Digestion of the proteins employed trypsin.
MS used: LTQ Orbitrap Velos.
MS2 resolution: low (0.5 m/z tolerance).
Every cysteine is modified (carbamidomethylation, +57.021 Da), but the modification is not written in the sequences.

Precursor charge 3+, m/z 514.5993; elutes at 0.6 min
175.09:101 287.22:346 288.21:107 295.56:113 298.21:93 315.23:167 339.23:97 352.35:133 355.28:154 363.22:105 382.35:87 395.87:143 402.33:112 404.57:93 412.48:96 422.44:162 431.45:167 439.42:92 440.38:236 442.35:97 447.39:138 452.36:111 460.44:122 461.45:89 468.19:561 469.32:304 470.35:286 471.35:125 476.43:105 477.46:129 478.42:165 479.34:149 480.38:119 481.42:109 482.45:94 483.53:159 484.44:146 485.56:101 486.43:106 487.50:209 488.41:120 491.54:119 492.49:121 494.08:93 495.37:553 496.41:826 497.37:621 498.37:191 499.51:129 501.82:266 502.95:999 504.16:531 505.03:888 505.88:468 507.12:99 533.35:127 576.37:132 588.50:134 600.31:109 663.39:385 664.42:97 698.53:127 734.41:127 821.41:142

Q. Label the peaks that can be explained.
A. 447.39 is y4; 576.37 is y5; 663.39 is y6; 734.41 is y7; 821.41 is y8; 468.19 is y9++; 287.22 is b3; 440.38 is b9++; 698.53 is b14++ or y14-H2O++; 664.42 is y6 M+1

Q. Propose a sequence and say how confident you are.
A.
- QASHLALSASETAQK - high

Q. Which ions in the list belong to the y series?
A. y4, y5, y6, y7, y8 and y9.